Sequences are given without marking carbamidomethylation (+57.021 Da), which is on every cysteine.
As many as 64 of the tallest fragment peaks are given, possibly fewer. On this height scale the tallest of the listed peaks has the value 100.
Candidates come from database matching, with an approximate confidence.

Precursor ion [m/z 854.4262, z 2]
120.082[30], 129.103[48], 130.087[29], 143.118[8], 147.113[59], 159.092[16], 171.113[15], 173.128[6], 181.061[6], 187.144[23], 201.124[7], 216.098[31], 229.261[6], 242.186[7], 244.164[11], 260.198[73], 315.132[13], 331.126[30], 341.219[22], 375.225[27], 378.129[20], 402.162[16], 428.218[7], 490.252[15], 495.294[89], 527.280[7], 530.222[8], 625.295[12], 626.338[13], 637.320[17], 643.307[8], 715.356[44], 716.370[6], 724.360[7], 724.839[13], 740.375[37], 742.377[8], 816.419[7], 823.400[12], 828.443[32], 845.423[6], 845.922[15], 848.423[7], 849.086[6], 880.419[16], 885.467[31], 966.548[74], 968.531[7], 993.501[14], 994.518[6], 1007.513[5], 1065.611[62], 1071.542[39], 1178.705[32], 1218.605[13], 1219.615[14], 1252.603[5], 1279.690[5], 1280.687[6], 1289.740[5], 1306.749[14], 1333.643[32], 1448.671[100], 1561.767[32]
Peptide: AMLRQDIGWFDDLK
Probability: 0.90
Mods: none; Formula: C77H118N20O22S; Precursor mass error: -4.2 ppm; Matched intensity: 56%; Bonds covered: 8 of 13; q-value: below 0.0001; Organism: Mus musculus; Measured neutral mass: 1706.838 Da
Identified fragments:
m/z 147.11: y1 +K
m/z 260.20: y2 +L
m/z 375.23: y3 +D
m/z 490.25: y4 +D
m/z 637.32: y5 +F
m/z 823.40: y6 +W
m/z 880.42: y7 +G
m/z 993.50: y8 +I
m/z 715.36: b6
m/z 828.44: b7 +I
m/z 885.47: b8 +G
m/z 1071.54: b9 +W
m/z 1218.61: b10 +F
m/z 1333.64: b11 +D
m/z 1448.67: b12 +D
m/z 724.84: b12++
m/z 1561.77: b13 +L
m/z 129.10: y1-H2O
m/z 130.09: y1-NH3
m/z 242.19: y2-H2O
m/z 845.42: p-H2O++
m/z 845.92: p-NH3++
m/z 143.12: int. IG-CO
m/z 171.11: int. IG
m/z 378.13: int. FDD
m/z 120.08: F immonium
m/z 159.09: W immonium
m/z 1219.62: b10 isotope
Another precursor seems to contribute: SQDAQLVLLNMPGPPK, charge 2, m/z 854.46; its peaks: b2 216.10, y2 244.16, b3 331.13, y3 341.22, b4 402.16, y5 495.29, b5 530.22, y6 626.34, b6 643.31, y7 740.38, b7 742.38, y9 966.55, y10 1065.61, y11 1178.71

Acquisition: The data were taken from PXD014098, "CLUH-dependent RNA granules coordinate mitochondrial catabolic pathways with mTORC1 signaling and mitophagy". Organism(s): Mus musculus. Conditions of this sample: material: primary hepatocytes; genotype: liver-specific Cluh knockout. Digestion enzyme: trypsin. Instrument: Q Exactive; fragmentation: HCD.